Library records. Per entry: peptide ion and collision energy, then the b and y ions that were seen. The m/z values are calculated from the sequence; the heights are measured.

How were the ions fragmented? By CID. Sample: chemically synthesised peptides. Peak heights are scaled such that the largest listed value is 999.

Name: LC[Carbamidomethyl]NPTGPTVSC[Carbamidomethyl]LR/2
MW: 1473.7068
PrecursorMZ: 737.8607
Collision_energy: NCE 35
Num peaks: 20
274.122 220 b2
388.165 160 b3
448.234 60 y3
495.755 20 y9^2
535.266 509 y4
544.282 110 y10^2
586.265 60 b5
601.303 509 y11^2
634.334 40 y5
643.287 130 b6
681.319 90 y12^2
832.435 380 y7
841.387 10 b8
889.456 360 y8
940.456 180 b9
990.504 80 y9
1027.488 20 b10
1087.556 999 y10
1201.599 519 y11
1300.602 30 b12

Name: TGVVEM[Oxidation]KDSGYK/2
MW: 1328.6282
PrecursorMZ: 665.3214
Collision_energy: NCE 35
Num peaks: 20
258.145 50 b3
310.176 10 y2
357.213 20 b4
367.198 10 y3
422.697 20 y7^2
454.230 240 y4
486.256 20 b5
536.753 140 y9^2
569.257 60 y5
586.287 60 y10^2
614.798 40 y11^2
633.291 999 b6
697.352 50 y6
761.386 10 b7
844.387 80 y7
876.413 170 b8
973.430 120 y8
1020.467 10 b10
1072.498 70 y9
1183.530 30 b11

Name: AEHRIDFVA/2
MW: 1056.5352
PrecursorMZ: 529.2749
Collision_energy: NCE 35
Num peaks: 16
189.123 20 y2
201.087 10 b2
336.192 10 y3
338.146 10 b3
361.683 60 b6^2
429.235 150 y7^2
435.217 290 b7^2
451.219 20 y4
484.751 999 b8^2
493.756 50 y8^2
494.247 40 b4
607.331 20 b5
720.404 20 y6
722.358 60 b6
857.463 20 y7
869.426 120 b7

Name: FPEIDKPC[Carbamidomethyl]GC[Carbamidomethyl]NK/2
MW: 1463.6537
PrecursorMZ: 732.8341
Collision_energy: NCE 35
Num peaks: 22
245.128 122 b2
261.156 41 y2
374.171 265 b3
421.186 41 y3
432.197 20 y7^2
478.208 122 y4
487.255 143 b4
489.710 61 y8^2
546.252 82 y9^2
602.282 938 b5
610.774 326 y10^2
638.238 102 y5
659.300 999 y11^2
735.291 61 y6
863.386 693 y7
978.413 571 y8
987.460 61 b8
1044.482 41 b9
1091.497 347 y9
1204.513 82 b10
1220.540 204 y10
1318.555 61 b11

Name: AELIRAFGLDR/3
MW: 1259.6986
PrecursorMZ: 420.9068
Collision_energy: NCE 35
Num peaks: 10
175.119 20 y1
201.087 120 b2
202.119 10 y3^2
314.171 30 b3
401.235 20 b7^2
403.230 30 y3
460.251 40 y4
474.275 200 y8^2
530.817 999 y9^2
595.338 40 y10^2

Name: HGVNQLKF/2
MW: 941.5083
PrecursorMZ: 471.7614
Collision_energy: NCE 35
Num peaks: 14
166.086 60 y1
195.088 50 b2
268.632 30 b5^2
294.181 180 y2
325.187 20 y5^2
389.222 70 b7^2
407.265 30 y3
408.199 40 b4
535.324 10 y4
536.258 200 b5
649.367 999 y5
748.435 50 y6
777.437 120 b7
805.457 120 y7

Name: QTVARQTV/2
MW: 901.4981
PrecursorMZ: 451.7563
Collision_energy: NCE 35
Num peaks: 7
219.134 250 y2
230.114 250 b2
337.203 250 y6^2
393.217 749 b7^2
503.294 749 y4
574.331 999 y5
673.399 749 y6

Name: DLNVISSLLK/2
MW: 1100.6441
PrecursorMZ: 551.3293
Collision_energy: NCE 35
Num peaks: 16
229.118 120 b2
260.197 60 y2
343.161 240 b3
373.281 50 y3
380.252 10 y7^2
437.274 110 y8^2
442.230 629 b4
460.313 180 y4
493.816 30 y9^2
547.345 70 y5
642.346 120 b6
660.429 999 y6
759.497 210 y7
842.462 70 b8
873.540 440 y8
955.546 160 b9

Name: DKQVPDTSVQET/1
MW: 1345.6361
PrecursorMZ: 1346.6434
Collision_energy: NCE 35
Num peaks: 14
471.256 50 b4
476.235 20 y4
568.309 20 b5
664.315 20 y6
683.336 190 b6
784.384 70 b7
871.416 70 b8
876.395 999 y8
970.484 210 b9
975.463 170 y9
1098.543 170 b10
1103.521 60 y10
1227.585 470 b11
1231.616 420 y11

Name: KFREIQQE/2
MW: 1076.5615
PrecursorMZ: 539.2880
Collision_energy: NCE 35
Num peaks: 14
276.119 200 y2
337.703 20 b5^2
401.706 240 y6^2
404.178 50 y3
432.272 90 b3
465.761 999 b7^2
475.241 290 y7^2
517.262 80 y4
561.314 110 b4
646.304 60 y5
674.398 360 b5
802.405 899 y6
930.516 50 b7
949.474 430 y7